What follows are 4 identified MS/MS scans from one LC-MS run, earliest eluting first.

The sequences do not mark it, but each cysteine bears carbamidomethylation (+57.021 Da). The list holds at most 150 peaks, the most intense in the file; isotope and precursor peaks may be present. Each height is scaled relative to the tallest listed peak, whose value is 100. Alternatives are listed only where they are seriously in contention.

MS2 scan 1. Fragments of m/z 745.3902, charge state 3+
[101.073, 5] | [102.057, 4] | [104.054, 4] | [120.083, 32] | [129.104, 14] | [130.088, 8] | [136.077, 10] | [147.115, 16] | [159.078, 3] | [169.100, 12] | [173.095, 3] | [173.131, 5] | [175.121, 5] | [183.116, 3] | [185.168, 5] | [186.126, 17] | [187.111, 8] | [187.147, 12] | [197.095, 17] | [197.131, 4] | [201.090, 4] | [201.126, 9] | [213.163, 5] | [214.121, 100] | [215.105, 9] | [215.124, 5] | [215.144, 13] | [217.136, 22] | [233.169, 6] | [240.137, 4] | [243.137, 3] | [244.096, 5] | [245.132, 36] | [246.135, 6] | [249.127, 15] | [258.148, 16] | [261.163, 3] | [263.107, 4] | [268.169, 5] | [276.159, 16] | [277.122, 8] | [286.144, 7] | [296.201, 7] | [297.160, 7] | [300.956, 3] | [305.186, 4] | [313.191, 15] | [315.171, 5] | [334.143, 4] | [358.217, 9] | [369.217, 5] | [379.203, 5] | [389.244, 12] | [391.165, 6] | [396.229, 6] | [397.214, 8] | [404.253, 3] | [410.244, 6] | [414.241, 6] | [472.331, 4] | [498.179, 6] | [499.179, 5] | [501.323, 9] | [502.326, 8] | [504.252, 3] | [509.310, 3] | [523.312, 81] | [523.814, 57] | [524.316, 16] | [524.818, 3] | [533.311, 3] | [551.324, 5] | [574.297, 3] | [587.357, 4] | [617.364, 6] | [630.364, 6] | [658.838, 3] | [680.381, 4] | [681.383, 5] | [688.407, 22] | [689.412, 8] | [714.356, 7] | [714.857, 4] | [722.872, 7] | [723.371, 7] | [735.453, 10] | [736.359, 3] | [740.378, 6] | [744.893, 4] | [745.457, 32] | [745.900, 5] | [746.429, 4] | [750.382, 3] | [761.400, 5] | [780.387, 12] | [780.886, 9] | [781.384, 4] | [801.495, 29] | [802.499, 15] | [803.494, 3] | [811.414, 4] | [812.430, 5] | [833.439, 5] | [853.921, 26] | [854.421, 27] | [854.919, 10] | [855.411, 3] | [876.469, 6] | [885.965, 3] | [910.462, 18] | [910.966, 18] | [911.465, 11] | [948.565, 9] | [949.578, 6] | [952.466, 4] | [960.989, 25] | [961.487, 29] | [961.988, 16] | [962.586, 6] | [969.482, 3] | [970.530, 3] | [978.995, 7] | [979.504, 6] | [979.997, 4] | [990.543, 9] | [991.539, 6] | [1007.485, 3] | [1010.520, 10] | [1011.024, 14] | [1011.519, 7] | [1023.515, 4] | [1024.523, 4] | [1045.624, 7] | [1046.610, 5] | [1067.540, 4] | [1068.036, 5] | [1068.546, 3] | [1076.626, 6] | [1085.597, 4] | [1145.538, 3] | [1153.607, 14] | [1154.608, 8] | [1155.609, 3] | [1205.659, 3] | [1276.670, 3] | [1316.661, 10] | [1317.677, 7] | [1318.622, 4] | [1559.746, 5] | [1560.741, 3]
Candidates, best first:
1) VNVTLFDQYYNMKDIIEK picked at isotope +1: 0.99
Annotated peaks:
101.073	imm(Q)
102.057	imm(E)
104.054	imm(M)
120.083	imm(F)
129.104	y_1-H2O
130.088	y_1-NH3
136.077	imm(Y)
147.115	y_1
173.131	internal-VT-CO
183.116	internal-VT-H2O
186.126	a_2
187.147	internal-TL-CO
197.095	b_2-NH3
197.131	internal-TL-H2O
201.126	internal-VT
214.121	b_2
215.124	b_2 iso1
215.144	internal-TL
233.169	internal-LF-CO
243.137	internal-IE
244.096	internal-DQ
258.148	y_2-H2O
261.163	internal-LF
263.107	internal-FD
276.159	y_2
297.160	internal-NVT-H2O
313.191	b_3
315.171	internal-NVT
389.244	y_3
391.165	internal-FDQ
396.229	b_4-H2O
397.214	b_4-NH3
414.241	b_4
504.252	internal-LFDQ
509.310	b_5-H2O
617.364	y_5
658.838	y_10²⁺
714.356	y_11-NH3²⁺
714.857	y_11-NH3²⁺ iso1
722.872	y_11²⁺
723.371	y_11²⁺ iso1
780.387	y_12²⁺
780.886	y_12²⁺ iso1
781.384	y_12²⁺ iso2
853.921	y_13²⁺
854.421	y_13²⁺ iso1
854.919	y_13²⁺ iso2
910.462	y_14²⁺
910.966	y_14²⁺ iso1
911.465	y_14²⁺ iso2
952.466	y_15-NH3²⁺
960.989	y_15²⁺
961.487	y_15²⁺ iso1
961.988	y_15²⁺ iso2
990.543	y_8
991.539	y_8 iso1
1010.520	y_16²⁺
1011.024	y_16²⁺ iso1
1011.519	y_16²⁺ iso2
1067.540	y_17²⁺
1068.036	y_17²⁺ iso1
1068.546	y_17²⁺ iso2
1153.607	y_9
1154.608	y_9 iso1
1155.609	y_9 iso2
1316.661	y_10

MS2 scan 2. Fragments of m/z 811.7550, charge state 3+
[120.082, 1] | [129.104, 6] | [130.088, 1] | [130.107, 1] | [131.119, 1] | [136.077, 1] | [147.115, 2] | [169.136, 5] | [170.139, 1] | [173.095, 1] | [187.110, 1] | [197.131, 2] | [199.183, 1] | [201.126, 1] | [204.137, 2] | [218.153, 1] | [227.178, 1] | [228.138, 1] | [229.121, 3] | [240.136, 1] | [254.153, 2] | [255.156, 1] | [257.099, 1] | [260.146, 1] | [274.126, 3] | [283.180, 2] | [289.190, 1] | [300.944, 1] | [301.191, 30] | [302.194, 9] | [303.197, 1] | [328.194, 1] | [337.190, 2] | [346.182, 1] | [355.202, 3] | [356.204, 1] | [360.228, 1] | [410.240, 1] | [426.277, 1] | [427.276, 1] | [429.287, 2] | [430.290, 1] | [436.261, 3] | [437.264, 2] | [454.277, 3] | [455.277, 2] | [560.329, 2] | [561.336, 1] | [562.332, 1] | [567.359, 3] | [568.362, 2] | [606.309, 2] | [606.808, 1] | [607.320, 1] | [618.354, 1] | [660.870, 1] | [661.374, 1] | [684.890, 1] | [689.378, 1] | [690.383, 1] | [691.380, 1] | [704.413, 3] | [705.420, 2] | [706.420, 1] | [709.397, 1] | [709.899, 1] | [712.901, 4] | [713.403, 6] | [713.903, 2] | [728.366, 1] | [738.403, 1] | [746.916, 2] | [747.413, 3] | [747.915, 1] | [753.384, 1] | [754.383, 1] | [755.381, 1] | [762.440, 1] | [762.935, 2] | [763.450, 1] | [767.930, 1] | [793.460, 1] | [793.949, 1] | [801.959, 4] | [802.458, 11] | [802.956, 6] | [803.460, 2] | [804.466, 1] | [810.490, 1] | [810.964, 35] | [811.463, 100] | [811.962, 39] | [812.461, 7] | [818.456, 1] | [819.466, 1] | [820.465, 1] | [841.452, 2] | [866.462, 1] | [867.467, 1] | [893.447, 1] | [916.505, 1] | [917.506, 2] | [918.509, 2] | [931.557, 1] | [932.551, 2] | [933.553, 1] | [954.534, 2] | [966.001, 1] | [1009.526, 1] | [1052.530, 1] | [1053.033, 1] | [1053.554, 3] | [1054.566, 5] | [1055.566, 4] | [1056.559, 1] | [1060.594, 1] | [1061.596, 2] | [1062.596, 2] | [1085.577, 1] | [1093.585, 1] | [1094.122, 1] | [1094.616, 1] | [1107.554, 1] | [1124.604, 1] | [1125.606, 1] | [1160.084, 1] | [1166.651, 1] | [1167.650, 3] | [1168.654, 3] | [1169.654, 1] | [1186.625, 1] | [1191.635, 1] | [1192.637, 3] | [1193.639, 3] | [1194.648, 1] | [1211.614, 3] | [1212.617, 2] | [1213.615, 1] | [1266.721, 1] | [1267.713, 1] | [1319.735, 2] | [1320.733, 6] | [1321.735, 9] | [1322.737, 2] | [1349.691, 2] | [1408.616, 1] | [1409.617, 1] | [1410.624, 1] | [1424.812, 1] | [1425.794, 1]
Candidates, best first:
1) IDVSSGGFTDKIPSFEDYIAAAK picked at isotope +2: 0.85
Annotated peaks:
120.082	imm(F)
129.104	y_1-H2O
130.088	y_1-NH3
130.107	y_1-H2O iso1
136.077	imm(Y)
147.115	y_1
201.126	a_2
218.153	y_2
229.121	b_2
289.190	y_3
328.194	b_3
360.228	y_4
606.309	y_11²⁺
606.808	y_11²⁺ iso1
1052.530	y_20²⁺
1053.033	y_20²⁺ iso1
1107.554	b_21²⁺
1211.614	y_11
1212.617	y_11 iso1
1213.615	y_11 iso2

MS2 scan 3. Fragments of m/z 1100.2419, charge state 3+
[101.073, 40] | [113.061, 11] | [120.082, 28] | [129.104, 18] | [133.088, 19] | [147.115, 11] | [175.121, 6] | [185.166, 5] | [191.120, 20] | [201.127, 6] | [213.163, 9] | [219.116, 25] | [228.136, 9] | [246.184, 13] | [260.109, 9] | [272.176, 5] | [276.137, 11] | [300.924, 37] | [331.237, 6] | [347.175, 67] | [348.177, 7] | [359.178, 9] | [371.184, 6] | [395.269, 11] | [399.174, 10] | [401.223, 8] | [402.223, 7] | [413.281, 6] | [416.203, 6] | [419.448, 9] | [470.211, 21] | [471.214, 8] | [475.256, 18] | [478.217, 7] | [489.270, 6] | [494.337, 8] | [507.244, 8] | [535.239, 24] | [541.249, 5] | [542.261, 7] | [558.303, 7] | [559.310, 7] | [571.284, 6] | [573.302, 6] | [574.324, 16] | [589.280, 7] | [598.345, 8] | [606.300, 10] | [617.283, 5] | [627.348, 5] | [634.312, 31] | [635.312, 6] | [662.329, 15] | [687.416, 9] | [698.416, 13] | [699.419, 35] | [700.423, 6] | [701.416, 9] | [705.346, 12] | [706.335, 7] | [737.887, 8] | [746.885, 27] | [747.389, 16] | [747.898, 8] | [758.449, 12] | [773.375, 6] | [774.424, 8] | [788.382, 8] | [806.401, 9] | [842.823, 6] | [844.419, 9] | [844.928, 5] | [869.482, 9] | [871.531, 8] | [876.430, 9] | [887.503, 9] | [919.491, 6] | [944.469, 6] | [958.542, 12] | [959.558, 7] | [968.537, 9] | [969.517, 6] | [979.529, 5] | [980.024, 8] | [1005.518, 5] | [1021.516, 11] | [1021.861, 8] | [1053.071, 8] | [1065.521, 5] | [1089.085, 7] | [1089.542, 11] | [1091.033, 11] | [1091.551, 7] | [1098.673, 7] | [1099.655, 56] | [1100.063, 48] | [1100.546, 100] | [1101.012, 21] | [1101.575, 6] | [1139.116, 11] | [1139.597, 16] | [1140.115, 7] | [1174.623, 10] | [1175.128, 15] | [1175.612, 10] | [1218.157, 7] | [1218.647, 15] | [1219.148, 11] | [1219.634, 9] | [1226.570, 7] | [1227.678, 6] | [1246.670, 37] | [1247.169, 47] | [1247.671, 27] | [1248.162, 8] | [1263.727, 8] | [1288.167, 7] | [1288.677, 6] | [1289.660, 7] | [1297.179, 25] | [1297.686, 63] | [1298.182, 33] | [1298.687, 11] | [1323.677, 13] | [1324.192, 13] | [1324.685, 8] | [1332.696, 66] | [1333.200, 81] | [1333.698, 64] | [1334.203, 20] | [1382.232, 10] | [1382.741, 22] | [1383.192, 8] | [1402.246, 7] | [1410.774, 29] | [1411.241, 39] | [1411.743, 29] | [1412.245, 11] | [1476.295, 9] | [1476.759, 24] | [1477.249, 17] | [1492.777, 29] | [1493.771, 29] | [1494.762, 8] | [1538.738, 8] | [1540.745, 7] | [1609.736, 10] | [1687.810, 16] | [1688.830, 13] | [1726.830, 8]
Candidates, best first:
1) AFQMGVATGSATAFSDDLATKENILALVNDVK picked at isotope +1: 0.95
Annotated peaks:
101.073	imm(Q)
120.082	imm(F)
129.104	y_1-H2O
147.115	y_1
191.120	a_2
219.116	b_2
228.136	internal-GVA
246.184	y_2
347.175	b_3
348.177	b_3 iso1
359.178	internal-MGVA
416.203	internal-QMGV
475.256	y_4
478.217	b_4
507.244	a_5
535.239	b_5
574.324	y_5
617.283	b_6-NH3
634.312	b_6
635.312	b_6 iso1
687.416	y_6
705.346	b_7
758.449	y_7
788.382	b_8-H2O
806.401	b_8
871.531	y_8
979.529	y_18²⁺
980.024	y_18²⁺ iso1
1053.071	y_19²⁺
1139.116	y_21²⁺
1174.623	y_22²⁺
1175.128	y_22²⁺ iso1
1218.157	y_23²⁺
1246.670	y_24²⁺
1247.169	y_24²⁺ iso1
1247.671	y_24²⁺ iso2
1248.162	y_24²⁺ iso3
1288.167	y_25-H2O²⁺
1288.677	y_25-H2O²⁺ iso1
1297.179	y_25²⁺
1297.686	y_25²⁺ iso1
1298.182	y_25²⁺ iso2
1298.687	y_25²⁺ iso3
1323.677	y_26-H2O²⁺
1332.696	y_26²⁺
1333.200	y_26²⁺ iso1
1333.698	y_26²⁺ iso2
1334.203	y_26²⁺ iso3
1382.232	y_27²⁺
1382.741	y_27²⁺ iso1
1402.246	y_28-NH3²⁺
1410.774	y_28²⁺
1476.295	y_29²⁺

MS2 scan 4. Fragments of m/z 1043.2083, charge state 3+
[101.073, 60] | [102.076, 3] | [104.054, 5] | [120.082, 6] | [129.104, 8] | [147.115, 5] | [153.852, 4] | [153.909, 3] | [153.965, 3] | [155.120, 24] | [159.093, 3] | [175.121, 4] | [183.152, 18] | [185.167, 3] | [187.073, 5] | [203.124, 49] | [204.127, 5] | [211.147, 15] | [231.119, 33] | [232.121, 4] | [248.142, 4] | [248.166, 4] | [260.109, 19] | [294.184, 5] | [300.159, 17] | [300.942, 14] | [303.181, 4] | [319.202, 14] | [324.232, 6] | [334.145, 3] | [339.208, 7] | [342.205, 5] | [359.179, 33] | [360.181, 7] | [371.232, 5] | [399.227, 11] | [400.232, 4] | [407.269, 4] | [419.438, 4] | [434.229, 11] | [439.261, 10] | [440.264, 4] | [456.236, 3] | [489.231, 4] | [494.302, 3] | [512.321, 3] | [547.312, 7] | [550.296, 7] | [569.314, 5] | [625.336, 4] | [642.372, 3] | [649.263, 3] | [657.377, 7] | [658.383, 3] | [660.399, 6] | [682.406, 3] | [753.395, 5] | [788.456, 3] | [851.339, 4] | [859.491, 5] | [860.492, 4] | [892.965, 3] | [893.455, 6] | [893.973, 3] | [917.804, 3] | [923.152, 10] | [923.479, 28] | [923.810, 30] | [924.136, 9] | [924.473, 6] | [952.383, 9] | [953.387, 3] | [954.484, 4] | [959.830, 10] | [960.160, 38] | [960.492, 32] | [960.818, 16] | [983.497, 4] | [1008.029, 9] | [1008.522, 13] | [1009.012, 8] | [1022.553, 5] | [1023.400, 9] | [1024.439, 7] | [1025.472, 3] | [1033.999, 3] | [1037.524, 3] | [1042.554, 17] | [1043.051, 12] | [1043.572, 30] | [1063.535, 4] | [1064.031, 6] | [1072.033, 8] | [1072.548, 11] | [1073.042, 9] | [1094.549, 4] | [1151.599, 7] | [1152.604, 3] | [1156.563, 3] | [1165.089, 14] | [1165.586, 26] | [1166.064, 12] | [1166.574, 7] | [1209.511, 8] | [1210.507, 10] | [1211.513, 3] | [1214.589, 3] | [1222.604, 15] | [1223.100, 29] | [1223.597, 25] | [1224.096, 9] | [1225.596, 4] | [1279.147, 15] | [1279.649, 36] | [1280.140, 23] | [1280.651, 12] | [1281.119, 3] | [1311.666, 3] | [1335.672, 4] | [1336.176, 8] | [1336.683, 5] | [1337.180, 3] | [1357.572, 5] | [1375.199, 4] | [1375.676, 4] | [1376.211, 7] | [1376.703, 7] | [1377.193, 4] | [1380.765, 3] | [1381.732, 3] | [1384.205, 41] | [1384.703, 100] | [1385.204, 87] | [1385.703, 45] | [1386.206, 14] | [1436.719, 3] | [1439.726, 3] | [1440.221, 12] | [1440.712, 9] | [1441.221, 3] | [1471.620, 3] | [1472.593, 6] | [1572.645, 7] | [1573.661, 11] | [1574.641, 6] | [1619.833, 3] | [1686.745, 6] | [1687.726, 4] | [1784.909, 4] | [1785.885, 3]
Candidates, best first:
1) VMQPILDWQTEFEQTKEYAQLLDATK picked at isotope +2: 0.99
Annotated peaks:
101.073	imm(Q)
102.076	imm(Q) iso1
104.054	imm(M)
120.082	imm(F)
129.104	y_1-H2O
147.115	y_1
159.093	imm(W)
203.124	a_2
204.127	a_2 iso1
231.119	b_2
232.121	b_2 iso1
248.166	y_2
300.159	internal-LDA
319.202	y_3
324.232	internal-PIL
339.208	internal-QPI
342.205	internal-ILD
359.179	b_3
360.181	b_3 iso1
434.229	y_4
439.261	internal-PILD
440.264	internal-PILD iso1
456.236	b_4
547.312	y_5
569.314	b_5
625.336	internal-PILDW
660.399	y_6
682.406	b_6
753.395	internal-PILDWQ
788.456	y_7
859.491	y_8
860.492	y_8 iso1
892.965	y_15²⁺
983.497	b_8
1008.029	y_17²⁺
1008.522	y_17²⁺ iso1
1022.553	y_9
1063.535	y_18-NH3²⁺
1064.031	y_18-NH3²⁺ iso1
1072.033	y_18²⁺
1094.549	b_9-NH3
1151.599	y_10
1152.604	y_10 iso1
1156.563	y_19-NH3²⁺
1165.089	y_19²⁺
1165.586	y_19²⁺ iso1
1222.604	y_20²⁺
1223.100	y_20²⁺ iso1
1223.597	y_20²⁺ iso2
1224.096	y_20²⁺ iso3
1279.147	y_21²⁺
1279.649	y_21²⁺ iso1
1280.140	y_21²⁺ iso2
1280.651	y_21²⁺ iso3
1281.119	b_21-H2O²⁺
1335.672	y_22²⁺
1336.176	y_22²⁺ iso1
1336.683	y_22²⁺ iso2
1337.180	y_22²⁺ iso3
1375.199	y_23-H2O²⁺
1375.676	y_23-NH3²⁺
1380.765	y_12
1384.205	y_23²⁺
1384.703	y_23²⁺ iso1
1385.204	y_23²⁺ iso2
1385.703	y_23²⁺ iso3
1439.726	b_24²⁺
1440.221	b_24²⁺ iso1
1440.712	b_24²⁺ iso2
1441.221	b_24²⁺ iso3
1619.833	y_14-H2O
1784.909	y_15

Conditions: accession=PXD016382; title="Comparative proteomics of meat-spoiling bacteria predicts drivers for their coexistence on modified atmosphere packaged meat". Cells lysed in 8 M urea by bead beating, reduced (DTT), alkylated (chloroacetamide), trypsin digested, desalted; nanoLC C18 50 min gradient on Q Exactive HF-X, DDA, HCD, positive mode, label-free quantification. Conditions of this sample: material: bacterial cells; medium: meat simulation medium; time: exponential growth phase. Proteins were subjected to digestion with trypsin. Data were collected with HCD fragmentation on Q Exactive HF-X.